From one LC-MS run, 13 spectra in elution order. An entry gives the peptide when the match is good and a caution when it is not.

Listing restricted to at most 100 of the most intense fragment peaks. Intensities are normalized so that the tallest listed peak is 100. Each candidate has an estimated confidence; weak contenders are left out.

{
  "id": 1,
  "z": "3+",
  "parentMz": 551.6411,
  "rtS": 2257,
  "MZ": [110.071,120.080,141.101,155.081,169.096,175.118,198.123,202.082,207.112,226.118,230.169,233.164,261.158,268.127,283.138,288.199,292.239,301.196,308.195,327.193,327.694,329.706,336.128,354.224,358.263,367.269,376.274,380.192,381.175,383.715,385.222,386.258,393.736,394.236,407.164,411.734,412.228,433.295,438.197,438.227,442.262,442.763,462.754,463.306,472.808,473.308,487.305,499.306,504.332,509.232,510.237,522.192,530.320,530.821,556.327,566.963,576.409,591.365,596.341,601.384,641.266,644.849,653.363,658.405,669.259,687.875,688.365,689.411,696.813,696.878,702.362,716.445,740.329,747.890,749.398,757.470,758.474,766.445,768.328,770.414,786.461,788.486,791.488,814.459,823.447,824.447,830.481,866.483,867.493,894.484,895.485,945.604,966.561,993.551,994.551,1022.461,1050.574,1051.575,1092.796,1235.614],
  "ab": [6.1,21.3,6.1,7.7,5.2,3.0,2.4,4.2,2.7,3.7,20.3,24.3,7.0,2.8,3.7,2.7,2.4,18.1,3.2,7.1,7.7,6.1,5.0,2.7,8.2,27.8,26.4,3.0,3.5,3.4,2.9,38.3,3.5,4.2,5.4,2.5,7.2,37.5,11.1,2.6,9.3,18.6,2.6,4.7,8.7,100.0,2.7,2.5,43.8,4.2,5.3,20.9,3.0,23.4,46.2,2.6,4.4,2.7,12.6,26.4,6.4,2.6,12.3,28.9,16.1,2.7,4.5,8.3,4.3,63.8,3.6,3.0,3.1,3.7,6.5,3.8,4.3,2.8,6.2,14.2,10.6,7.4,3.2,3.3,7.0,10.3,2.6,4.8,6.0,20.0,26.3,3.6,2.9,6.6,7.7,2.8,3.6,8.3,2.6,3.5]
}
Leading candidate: none found

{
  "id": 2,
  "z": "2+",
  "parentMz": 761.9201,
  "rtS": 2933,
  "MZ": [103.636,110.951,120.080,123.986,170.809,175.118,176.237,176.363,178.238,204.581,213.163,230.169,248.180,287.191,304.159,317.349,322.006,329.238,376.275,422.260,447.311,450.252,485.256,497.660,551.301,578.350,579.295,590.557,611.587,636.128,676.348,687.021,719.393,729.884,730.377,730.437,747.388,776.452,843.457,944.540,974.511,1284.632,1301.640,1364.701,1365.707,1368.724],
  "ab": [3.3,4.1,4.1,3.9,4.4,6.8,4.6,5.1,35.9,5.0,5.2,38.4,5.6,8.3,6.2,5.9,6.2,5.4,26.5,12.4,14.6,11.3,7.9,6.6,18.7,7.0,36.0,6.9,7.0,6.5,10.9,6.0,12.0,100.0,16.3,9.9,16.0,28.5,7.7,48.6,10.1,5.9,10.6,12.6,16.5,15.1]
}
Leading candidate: (tmt)-GPRGLYAFGAER (possible)
What each peak is:
120.08	imm F
175.12	y(1)
230.17	intact tag
287.19	b(1)
304.16	y(2)
579.30	y(5)
944.54	b(7)

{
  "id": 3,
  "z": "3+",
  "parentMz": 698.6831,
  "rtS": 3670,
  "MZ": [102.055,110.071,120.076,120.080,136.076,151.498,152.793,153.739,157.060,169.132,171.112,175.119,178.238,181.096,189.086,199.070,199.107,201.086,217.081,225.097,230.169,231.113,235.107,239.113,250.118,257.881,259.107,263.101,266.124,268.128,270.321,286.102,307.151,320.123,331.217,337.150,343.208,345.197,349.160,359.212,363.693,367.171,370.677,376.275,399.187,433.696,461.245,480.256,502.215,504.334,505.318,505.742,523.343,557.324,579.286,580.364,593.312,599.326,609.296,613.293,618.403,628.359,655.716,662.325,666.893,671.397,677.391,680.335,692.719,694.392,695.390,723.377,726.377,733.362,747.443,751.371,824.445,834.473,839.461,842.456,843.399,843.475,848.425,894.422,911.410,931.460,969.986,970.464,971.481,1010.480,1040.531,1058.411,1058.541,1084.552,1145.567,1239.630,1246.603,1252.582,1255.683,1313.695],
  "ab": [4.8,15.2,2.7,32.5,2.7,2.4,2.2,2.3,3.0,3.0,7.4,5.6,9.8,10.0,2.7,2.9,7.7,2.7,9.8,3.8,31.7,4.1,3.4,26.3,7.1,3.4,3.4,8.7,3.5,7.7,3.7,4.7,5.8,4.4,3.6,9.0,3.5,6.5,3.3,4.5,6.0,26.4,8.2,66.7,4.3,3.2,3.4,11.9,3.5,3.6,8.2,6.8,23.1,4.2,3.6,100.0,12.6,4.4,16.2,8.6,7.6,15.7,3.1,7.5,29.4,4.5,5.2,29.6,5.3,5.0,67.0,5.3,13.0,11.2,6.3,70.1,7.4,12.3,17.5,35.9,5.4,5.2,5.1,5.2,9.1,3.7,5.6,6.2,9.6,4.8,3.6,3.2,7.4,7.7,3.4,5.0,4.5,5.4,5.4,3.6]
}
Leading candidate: no confident match

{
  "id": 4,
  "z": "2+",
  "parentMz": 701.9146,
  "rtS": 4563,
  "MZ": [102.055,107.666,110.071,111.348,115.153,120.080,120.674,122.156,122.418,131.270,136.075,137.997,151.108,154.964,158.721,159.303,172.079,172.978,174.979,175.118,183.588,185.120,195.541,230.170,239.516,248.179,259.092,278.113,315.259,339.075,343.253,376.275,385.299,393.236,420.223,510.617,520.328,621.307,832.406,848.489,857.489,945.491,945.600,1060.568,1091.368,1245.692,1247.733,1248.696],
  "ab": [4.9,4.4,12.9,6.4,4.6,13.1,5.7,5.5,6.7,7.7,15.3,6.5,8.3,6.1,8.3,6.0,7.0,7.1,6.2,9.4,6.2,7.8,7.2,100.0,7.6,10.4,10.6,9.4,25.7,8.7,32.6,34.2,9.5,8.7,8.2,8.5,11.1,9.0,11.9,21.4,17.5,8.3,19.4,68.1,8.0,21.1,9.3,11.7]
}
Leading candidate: not identified

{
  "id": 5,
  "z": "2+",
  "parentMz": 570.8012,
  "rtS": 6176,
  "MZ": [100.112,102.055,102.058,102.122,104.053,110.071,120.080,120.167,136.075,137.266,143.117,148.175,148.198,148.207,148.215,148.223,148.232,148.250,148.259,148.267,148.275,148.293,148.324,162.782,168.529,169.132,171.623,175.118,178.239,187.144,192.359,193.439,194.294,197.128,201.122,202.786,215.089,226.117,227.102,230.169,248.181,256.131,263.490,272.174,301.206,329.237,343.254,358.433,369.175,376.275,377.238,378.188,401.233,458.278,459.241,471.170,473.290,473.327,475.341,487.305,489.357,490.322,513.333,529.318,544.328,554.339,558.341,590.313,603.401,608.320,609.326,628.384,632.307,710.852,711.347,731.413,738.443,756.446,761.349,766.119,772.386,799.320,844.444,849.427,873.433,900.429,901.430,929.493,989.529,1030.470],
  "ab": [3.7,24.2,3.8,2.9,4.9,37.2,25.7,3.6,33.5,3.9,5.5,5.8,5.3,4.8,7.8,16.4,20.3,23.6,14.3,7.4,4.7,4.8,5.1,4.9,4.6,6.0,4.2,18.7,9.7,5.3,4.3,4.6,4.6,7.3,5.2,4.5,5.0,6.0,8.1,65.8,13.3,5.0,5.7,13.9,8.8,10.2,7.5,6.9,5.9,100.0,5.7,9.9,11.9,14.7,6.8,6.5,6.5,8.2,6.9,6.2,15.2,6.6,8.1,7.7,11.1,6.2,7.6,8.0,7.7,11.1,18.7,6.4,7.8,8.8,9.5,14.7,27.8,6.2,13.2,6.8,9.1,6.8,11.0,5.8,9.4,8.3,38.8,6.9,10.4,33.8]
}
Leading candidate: not identified

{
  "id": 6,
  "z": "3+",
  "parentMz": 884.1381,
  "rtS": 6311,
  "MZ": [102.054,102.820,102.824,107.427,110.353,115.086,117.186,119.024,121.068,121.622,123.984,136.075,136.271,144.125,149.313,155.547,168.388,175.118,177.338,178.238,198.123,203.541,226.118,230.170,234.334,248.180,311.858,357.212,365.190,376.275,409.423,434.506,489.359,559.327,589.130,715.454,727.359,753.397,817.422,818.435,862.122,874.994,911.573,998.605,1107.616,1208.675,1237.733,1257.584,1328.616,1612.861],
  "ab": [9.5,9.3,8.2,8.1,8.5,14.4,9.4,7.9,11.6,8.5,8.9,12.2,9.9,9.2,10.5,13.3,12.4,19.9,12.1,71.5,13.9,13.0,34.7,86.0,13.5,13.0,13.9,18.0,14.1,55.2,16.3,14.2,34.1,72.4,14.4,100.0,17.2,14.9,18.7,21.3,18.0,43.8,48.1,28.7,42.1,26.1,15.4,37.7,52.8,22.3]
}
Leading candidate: no reliable match

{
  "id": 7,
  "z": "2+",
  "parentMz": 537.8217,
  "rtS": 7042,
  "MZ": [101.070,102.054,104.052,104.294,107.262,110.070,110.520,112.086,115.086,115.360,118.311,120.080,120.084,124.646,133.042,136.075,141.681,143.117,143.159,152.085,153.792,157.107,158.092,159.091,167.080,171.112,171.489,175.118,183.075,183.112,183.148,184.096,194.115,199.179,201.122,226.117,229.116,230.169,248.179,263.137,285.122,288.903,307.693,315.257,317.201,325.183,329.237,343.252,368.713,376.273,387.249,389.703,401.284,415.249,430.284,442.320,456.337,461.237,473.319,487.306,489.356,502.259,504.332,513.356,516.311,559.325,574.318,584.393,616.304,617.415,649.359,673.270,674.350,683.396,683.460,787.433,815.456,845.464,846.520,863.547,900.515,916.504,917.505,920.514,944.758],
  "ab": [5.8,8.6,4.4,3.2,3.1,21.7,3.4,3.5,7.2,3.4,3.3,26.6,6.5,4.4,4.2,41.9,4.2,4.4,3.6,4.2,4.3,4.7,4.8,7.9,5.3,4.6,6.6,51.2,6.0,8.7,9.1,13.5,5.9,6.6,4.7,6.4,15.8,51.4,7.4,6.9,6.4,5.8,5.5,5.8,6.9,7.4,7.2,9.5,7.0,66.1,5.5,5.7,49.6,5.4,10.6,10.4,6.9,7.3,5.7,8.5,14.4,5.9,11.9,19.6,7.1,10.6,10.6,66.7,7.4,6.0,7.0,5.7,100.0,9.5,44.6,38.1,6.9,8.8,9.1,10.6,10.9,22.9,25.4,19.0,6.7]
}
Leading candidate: (tmt)-SLEDLLR (unlikely); (tmt)-SLEDLIR (unlikely)
What each peak is under the best match:
102.05	imm E
112.09	imm R-NH3
157.11	y(1)-H2O
158.09	y(1)-NH3
175.12	y(1)
230.17	intact tag
317.20	b(1)
401.28	y(3)
430.28	b(2)
516.31	y(4)
559.33	b(3)
674.35	b(4)
787.43	b(5)
900.52	b(6)

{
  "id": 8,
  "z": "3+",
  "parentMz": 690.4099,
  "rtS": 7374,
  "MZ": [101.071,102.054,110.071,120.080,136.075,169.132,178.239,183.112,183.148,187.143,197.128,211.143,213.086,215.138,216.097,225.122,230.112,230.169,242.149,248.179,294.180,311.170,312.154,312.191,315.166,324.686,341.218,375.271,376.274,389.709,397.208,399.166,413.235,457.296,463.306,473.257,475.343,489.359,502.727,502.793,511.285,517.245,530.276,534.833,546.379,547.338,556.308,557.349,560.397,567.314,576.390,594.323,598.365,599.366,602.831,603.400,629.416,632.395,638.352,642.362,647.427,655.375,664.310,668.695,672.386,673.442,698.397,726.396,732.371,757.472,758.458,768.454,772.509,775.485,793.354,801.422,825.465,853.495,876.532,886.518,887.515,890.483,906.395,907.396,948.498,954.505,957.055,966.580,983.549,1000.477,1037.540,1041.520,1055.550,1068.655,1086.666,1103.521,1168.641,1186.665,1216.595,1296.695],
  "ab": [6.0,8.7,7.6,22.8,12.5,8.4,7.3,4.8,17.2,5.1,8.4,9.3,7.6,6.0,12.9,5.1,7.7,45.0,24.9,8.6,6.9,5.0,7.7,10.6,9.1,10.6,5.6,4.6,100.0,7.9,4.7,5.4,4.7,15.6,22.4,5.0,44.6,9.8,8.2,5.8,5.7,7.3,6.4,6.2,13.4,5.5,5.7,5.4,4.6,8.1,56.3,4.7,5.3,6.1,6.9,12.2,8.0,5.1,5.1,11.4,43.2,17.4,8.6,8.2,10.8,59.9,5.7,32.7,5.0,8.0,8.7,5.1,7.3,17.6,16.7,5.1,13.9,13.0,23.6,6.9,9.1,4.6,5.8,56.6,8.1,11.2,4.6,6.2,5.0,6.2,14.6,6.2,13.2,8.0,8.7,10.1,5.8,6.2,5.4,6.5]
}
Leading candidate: none found

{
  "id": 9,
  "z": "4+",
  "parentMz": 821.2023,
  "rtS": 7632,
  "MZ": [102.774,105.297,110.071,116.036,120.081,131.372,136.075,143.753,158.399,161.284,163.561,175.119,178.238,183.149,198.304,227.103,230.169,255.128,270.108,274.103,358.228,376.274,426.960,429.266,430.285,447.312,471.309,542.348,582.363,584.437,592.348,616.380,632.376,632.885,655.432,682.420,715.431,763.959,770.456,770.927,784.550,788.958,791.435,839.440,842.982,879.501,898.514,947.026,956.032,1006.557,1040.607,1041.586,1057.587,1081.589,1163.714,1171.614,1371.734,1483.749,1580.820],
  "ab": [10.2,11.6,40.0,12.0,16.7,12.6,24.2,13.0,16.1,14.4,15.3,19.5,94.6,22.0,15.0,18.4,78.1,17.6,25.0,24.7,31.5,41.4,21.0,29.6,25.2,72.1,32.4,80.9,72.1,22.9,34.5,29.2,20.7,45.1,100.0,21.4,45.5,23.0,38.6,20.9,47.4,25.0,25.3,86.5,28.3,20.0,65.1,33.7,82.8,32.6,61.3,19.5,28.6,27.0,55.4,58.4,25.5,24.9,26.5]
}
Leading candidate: unidentified

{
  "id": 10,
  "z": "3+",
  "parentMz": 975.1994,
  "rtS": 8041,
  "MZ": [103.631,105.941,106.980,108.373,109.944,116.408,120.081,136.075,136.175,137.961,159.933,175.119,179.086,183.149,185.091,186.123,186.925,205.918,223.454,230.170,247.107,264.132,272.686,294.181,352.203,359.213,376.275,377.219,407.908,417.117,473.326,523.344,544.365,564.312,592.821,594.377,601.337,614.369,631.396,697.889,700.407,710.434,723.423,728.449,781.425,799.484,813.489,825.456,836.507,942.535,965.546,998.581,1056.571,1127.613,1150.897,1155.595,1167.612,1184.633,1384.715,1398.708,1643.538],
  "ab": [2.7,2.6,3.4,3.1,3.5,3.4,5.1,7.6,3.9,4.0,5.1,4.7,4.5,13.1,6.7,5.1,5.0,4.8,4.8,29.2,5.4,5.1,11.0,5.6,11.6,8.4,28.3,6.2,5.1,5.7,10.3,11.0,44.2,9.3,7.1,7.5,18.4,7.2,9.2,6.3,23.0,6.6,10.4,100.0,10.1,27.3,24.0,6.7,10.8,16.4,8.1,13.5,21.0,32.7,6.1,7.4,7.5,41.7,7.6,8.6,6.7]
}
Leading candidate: not identified

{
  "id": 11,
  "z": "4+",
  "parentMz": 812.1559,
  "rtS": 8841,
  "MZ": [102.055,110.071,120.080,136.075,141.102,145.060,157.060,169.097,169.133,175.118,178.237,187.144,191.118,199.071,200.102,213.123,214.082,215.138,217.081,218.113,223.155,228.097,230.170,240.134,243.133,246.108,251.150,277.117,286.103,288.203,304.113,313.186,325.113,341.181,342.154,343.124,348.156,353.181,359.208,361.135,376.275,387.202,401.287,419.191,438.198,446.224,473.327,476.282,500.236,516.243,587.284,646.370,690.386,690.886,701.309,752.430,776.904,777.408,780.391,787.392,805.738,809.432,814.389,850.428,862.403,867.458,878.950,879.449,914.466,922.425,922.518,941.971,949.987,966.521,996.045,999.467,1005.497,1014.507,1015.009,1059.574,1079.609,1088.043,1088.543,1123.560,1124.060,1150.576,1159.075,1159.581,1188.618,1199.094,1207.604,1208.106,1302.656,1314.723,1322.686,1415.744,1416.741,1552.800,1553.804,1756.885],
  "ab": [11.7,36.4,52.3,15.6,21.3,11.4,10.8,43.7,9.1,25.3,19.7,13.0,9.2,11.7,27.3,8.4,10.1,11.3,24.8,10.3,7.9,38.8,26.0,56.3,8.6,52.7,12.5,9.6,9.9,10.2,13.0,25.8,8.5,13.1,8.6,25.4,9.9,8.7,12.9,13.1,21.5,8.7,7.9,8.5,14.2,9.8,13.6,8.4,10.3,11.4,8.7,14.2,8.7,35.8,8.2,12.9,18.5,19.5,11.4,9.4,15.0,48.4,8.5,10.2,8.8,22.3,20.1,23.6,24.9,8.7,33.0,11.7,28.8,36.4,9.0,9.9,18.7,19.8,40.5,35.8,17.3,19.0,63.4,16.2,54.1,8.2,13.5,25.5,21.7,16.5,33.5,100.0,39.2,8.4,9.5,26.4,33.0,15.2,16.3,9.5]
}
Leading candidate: none found

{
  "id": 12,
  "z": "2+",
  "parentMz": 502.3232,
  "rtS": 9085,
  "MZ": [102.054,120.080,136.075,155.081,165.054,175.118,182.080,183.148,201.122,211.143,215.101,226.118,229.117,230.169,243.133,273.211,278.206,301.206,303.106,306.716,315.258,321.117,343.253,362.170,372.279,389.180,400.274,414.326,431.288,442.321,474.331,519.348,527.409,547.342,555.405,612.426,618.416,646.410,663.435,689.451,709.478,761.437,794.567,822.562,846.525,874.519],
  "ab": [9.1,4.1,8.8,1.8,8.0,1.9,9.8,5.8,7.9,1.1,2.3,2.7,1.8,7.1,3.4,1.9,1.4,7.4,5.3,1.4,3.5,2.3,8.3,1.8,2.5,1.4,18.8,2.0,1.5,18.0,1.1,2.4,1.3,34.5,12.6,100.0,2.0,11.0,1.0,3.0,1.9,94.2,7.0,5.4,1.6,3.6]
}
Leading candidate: (tmt)-IVLGPIY (probable)
Modifications: a TMT 6/10/11-plex tag on the N-terminus | Formula: C47[13C]4H83N8[15N]O11 | Intensity explained: 43% | Cleavages seen: 6 of 6
What each peak is:
136.08	imm Y
182.08	y(1)
230.17	intact tag
315.26	a(1)
343.25	b(1)
414.33	a(2)
442.32	b(2)
527.41	a(3)
555.41	b(3)
612.43	b(4)
709.48	b(5)
794.57	a(6)
822.56	b(6)

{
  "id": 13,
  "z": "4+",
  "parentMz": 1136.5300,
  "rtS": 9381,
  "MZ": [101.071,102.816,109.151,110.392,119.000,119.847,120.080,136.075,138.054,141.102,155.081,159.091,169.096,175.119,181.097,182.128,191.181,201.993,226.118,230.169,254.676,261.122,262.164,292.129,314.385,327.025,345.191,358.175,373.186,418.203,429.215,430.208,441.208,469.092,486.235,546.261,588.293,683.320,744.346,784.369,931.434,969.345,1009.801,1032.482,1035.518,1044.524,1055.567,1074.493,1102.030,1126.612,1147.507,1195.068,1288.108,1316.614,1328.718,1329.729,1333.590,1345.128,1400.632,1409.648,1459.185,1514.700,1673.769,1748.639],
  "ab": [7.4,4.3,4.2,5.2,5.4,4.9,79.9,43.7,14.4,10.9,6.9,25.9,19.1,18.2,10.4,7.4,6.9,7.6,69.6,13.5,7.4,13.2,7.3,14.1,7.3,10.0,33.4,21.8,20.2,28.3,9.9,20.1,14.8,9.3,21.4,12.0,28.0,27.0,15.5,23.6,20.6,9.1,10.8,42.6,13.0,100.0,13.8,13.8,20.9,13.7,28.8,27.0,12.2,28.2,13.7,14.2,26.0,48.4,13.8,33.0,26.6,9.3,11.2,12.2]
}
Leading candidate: no reliable match

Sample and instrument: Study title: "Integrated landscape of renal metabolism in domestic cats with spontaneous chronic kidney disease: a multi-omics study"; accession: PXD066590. The material is from Felis catus. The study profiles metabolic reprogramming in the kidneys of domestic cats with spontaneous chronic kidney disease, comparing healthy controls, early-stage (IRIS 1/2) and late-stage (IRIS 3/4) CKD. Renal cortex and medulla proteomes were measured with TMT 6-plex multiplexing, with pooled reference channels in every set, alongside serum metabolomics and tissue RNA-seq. Tissue bead-beaten in RIPA, spiked with beta-lactoglobulin, reduced, alkylated, acetone precipitated, trypsin/Lys-C digested, TMT 6-plex labelled, pooled, RP and SCX cleaned; nanoLC-MS/MS on Orbitrap Fusion Lumos, three injections per TMT set. The sample: material: kidney cortex. The proteins were cleaved with trypsin. Instrument = Orbitrap Fusion Lumos.